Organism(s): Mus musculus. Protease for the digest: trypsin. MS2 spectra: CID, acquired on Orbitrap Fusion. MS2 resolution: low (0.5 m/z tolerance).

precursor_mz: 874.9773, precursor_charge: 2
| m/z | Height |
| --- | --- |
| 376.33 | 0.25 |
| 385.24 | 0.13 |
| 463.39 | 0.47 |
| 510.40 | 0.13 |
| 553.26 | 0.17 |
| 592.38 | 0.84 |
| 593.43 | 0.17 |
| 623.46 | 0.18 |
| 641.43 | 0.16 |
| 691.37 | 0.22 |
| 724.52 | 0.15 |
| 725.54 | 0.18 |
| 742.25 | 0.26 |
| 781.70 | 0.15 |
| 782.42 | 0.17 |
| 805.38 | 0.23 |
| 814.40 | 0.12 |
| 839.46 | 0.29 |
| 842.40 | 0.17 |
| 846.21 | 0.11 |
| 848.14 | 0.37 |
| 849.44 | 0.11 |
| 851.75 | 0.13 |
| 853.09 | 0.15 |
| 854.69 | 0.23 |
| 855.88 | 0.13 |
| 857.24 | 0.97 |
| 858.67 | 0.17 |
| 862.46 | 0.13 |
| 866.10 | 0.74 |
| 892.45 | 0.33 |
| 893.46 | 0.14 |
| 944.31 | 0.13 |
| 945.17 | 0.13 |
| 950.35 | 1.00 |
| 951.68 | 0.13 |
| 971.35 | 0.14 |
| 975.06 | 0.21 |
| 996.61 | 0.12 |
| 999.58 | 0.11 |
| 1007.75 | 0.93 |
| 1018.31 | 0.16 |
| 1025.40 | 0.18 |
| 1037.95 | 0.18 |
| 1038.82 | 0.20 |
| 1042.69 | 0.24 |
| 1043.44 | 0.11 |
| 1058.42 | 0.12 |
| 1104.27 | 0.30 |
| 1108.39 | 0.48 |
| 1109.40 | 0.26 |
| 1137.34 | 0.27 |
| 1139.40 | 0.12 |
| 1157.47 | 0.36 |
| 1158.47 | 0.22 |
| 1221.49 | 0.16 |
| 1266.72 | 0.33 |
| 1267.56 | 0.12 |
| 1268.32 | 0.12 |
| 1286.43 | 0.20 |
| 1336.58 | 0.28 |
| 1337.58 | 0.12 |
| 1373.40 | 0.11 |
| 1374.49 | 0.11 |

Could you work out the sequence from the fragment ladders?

The neutral mass is 1747.940 Da for the 2+ precursor at m/z 874.9773.

Stepping through the y ions from the C-terminus, beginning from water plus a proton (19.018):
y1 376.33: +357.31 = K(+229.16)
y2 463.39: +87.06 = S
y3 592.38: +128.99 = E
y4 691.37: +98.99 = V
y5 805.38: +114.01 = N
y6 892.45: +87.07 = S
y7 1007.75: +115.30 = D
y8 1108.39: +100.64 = T
y9 1221.49: +113.10 = L/I
y10 1336.58: +115.09 = D
Last y -> MH+ (whole peptide): 412.37 = a gap that this step does not resolve

b ions read from the N-terminal end; the starting point is a proton (1.007):
b ion 641.43: +640.42 = a gap that this step does not resolve
b ion 742.25: +100.82 = T
b ion 857.24: +114.99 = D
b ion 944.31: +87.07 = S
b ion 1058.42: +114.11 = N
b ion 1157.47: +99.05 = V
b ion 1286.43: +128.96 = E
b ion 1373.40: +86.97 = S
Subtract the last b ion from the whole peptide (MH+, less water): 357.54 = K(+229.16)

Combined: [gap 412.37]DLTDSNVESK(tmt). These steps give only the mass of each gap. Each L may be isoleucine.

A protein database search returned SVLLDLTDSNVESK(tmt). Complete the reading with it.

Gap 412.37 -> SVLL (412.269)
The whole peptide comes to 1747.941 Da, against 1747.940 measured.

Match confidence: confident, 99%
Peak labels: b8 = 857.24, y7 = 1007.75, y3 = 592.38, p-H2O^2+ = 866.10, y8 = 1108.39, y2 = 463.39, b11 = 1157.47, y6 = 892.45, b8-H2O = 839.46, y10 = 1336.58, y8 13C = 1109.40, b7 = 742.25, y1 = 376.33, y5 = 805.38, b11 13C = 1158.47, y4 = 691.37, b12 = 1286.43, y11^2+ = 725.54, y3 13C = 593.43, b6 = 641.43, y9 = 1221.49, y6 13C = 893.46, b9 = 944.31, a4 = 385.24, b10 = 1058.42, y10 13C = 1337.58, b13 = 1373.40, b13 13C = 1374.49